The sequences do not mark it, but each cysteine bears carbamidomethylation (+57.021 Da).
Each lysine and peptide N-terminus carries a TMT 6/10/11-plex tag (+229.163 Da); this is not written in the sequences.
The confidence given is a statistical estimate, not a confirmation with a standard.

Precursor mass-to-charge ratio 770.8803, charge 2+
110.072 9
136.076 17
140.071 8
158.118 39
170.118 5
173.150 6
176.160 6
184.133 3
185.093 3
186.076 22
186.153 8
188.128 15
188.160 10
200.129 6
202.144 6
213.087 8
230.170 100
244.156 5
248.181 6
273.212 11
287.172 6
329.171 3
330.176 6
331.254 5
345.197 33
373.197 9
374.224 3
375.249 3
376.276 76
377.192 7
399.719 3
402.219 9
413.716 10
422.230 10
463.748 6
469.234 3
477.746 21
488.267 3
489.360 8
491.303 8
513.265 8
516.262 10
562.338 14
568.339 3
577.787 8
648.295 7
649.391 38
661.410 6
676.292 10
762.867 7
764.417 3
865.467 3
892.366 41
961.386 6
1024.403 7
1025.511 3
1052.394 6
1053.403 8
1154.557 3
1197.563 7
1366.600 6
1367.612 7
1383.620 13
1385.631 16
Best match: DGNCTDCIK (prob. 99%)
Molecular formula: C56[13C]8H107N15[15N]2O22S2
Backbone bonds with an ion: 8 of 8
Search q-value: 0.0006
Protein's organism: Mus musculus
Observed mass: 1539.746 Da
Order not shown by the fragments: none
Peak identities:
* 230.170 = cleaved tag
* 345.197 = b1
* 374.224 = a2
* 376.276 = y1
* 402.219 = b2
* 488.267 = a3
* 489.360 = y2
* 516.262 = b3
* 648.295 = a4
* 649.391 = y3
* 676.292 = b4
* 764.417 = y4
* 865.467 = y5
* 892.366 = b6
* 1024.403 = a7
* 1052.394 = b7
* 1053.403 = b7 iso1

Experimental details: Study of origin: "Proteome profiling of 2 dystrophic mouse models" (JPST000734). Origin (species): Mus musculus. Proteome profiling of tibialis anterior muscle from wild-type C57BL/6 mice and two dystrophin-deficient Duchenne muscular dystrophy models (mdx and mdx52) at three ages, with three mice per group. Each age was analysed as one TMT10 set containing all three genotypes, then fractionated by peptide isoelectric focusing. Conditions of this sample: strain: C57BL/6 background; material: tibialis anterior muscle; health: mixed: healthy and Duchenne muscular dystrophy models; time: 80 weeks of age; multiplexed genotypes: wild type, mdx, mdx52 (3 mice each); fraction: IEF fraction 23. The peptides come from proteins digested with trypsin. The mass spectrometer used was Q Exactive, with HCD as the fragmentation method.